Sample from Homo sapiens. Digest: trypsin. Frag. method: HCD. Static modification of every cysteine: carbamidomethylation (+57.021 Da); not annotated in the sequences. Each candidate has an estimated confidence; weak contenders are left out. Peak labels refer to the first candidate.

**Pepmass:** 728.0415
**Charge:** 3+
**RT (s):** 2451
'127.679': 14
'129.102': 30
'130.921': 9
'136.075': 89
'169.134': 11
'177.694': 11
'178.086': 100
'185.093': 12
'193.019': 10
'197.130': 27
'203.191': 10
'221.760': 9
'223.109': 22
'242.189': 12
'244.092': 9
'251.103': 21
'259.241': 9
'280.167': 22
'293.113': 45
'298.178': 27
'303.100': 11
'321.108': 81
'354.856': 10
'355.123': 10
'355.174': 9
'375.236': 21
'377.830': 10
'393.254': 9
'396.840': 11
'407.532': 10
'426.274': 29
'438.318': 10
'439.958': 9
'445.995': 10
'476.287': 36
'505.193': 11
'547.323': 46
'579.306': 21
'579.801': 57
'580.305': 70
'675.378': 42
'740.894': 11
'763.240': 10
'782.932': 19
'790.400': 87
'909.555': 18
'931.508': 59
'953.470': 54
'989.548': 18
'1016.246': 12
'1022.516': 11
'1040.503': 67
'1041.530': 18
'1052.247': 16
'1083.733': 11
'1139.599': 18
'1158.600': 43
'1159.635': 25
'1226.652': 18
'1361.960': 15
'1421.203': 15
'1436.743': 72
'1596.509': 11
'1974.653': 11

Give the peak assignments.
* 375.236 = y3 +SLR
* 476.287 = y4 +T
* 547.323 = y5 +A
* 675.378 = y6 +Q
* 790.400 = y7 +D
* 953.470 = y8 +Y
* 1040.503 = y9 +S
* 1436.743 = y13
* 931.508 = y17^2
* 321.108 = b2 +[Acetyl]-YD
* 505.193 = b4 +PS
* 303.100 = b2-18
* 178.086 = a1
* 293.113 = a2
* 185.093 = int PS
* 223.109 = int SY-28
* 242.189 = int LK
* 244.092 = int DQ
* 251.103 = int SY
* 280.167 = int PSL-18
* 298.178 = int PSL
* 426.274 = int PSLK
* 136.075 = imm(Y)

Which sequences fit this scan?
[Acetyl]-YDPSLKPLSVSYDQATSLR, probability 99%

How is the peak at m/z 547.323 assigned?
The peak at m/z 547.323 comes from y5, that is, the last 5 residues (ATSLR), charge 1+.

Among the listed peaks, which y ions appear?
y3, y4, y5, y6, y7, y8, y9, y13 and y17.

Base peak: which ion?
That's a1 at m/z 178.086, in other words the first residue (Y), charge 1+, minus CO.

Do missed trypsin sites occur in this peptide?
None.